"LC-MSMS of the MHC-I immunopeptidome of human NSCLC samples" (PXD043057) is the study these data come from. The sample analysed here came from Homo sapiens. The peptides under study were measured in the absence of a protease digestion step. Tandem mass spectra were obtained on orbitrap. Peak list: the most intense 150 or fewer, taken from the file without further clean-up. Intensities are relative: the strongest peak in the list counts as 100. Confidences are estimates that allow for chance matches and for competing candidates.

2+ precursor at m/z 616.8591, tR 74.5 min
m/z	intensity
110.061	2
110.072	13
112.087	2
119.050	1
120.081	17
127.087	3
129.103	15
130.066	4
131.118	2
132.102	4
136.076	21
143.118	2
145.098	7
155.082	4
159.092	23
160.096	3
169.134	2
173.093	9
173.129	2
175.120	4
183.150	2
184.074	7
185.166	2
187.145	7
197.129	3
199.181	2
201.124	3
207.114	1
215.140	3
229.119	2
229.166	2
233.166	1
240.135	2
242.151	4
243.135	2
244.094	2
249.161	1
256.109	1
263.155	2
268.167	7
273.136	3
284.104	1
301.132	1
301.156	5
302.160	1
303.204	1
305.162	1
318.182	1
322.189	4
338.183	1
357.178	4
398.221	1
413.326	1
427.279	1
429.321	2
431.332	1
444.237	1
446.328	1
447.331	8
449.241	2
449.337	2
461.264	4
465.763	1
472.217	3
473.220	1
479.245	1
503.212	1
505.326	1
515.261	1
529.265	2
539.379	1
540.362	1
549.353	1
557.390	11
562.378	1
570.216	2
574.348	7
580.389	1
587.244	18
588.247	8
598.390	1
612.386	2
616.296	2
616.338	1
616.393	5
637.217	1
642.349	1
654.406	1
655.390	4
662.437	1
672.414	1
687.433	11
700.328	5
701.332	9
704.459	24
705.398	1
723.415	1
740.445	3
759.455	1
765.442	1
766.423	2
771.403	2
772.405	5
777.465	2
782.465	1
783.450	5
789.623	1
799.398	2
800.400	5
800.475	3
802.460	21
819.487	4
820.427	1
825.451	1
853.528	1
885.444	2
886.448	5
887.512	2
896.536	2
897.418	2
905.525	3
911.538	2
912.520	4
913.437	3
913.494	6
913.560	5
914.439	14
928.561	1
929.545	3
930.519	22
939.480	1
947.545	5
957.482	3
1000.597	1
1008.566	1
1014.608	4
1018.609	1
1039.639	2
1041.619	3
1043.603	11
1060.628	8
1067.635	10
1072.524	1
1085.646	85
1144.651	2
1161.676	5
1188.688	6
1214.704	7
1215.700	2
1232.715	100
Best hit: ATLQDIIRRF (confidence 99%)
PTMs: none
Share of listed intensity explained: 39%
Cleavages seen: 8 of 9
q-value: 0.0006
Measured neutral mass: 1231.704 Da
Explained peaks: 1232.715: precursor, 704.459: y5, 930.519: y7-NH3, 802.460: y6-NH3, 120.081: Imm-F, 687.433: y5-NH3, 1043.603: y8-NH3, 1067.635: b9, 173.093: b2, 1060.628: y8, 268.167: b3-H2O, 574.348: y4-NH3, 145.098: a2, 947.545: y7, 1161.676: y9, 357.178: internal LQD, 819.487: y6, 461.264: y3-NH3, 155.082: b2-H2O, 322.189: y2, 112.087: Imm-R-NH3, 911.538: b8, 529.265: b5, 1144.651: y9-NH3, 1039.639: a9, 465.763: y7-NH3++, 539.379: internal IIRR, 642.349: b6, 305.162: y2-NH3